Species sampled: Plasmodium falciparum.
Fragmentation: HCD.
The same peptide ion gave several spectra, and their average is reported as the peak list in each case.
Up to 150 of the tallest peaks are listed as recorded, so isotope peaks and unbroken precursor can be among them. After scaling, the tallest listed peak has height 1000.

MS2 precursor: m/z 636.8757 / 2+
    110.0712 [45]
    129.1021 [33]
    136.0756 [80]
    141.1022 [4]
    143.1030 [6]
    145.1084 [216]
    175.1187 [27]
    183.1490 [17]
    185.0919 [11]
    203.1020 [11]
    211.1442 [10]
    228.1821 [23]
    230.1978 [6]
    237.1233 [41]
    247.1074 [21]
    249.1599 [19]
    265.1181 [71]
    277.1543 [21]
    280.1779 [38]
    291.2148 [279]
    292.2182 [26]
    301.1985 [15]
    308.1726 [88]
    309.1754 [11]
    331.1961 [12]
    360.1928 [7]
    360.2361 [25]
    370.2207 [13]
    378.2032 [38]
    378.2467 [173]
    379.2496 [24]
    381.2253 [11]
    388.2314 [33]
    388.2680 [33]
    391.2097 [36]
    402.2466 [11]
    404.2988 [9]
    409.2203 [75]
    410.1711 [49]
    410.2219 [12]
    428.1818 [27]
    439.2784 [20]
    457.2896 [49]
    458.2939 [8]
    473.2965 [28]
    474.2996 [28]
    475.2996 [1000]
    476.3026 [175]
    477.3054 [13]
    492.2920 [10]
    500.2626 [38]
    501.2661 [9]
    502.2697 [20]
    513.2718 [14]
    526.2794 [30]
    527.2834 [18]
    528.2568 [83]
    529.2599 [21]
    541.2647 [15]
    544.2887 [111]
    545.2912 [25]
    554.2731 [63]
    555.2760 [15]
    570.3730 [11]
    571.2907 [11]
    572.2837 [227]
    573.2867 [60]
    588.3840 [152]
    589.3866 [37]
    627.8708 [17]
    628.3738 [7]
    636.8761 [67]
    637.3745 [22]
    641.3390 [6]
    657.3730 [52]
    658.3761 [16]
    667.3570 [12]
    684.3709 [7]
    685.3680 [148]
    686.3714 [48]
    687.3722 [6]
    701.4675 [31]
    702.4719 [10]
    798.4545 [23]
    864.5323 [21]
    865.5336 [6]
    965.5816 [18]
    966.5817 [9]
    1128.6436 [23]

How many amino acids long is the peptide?
Peptide length = 8 residues.

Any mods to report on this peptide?
Yes. The peptide carries the following: an iTRAQ 4-plex tag on the N-terminus and an iTRAQ 4-plex tag on K8.

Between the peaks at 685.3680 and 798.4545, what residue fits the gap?
Observed 113.0865, residue mass 113.0841, matched to leucine or isoleucine (L/I).

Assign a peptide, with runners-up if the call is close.
  [iTRAQ4plex]-YTYIIPSK[iTRAQ4plex], 99%

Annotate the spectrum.
y1 at 291.2148, y2 at 378.2467, y3 at 475.2996, y4 at 588.3840, y5 at 701.4675, y6 at 864.5323, y7 at 965.5816, b1 at 308.1726, b2 at 409.2203, b3 at 572.2837, b4 at 685.3680, b5 at 798.4545, y2-18 at 360.2361, y3-18 at 457.2896, y4-18 at 570.3730, b2-18 at 391.2097, b3-18 at 554.2731, b4-18 at 667.3570, a1 at 280.1779, a2 at 381.2253, a3 at 544.2887, a4 at 657.3730, precursor-18^2 at 627.8708, precursor^2 at 636.8761, internal IP-28 at 183.1490, internal PS at 185.0919, internal IP at 211.1442, internal TY-28 at 237.1233, internal TY-18 at 247.1074, internal YI-28 at 249.1599, internal TY at 265.1181, internal YI at 277.1543, internal TYI-18 at 360.1928, internal TYI at 378.2032, imm. Y at 136.0756, intact tag at 145.1084, y1+i at 292.2182, b1+i at 309.1754, y2+i at 379.2496, b2+i at 410.2219, y3-18+i at 458.2939, y3+i at 476.3026, y3+2i at 477.3054, a3+i at 545.2912, b3-18+i at 555.2760, b3+i at 573.2867, y4+i at 589.3866, precursor-18^2+i at 628.3738, precursor^2+i at 637.3745, a4+i at 658.3761, b4+i at 686.3714, b4+2i at 687.3722, y5+i at 702.4719, y6+i at 865.5336, y7+i at 966.5817

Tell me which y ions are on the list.
y1, y2, y3, y4, y5, y6 and y7.

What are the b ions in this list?
b1, b2, b3, b4 and b5.

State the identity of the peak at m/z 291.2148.
The identity of the m/z 291.2148 peak is y1: the last residue (K), charge 1+.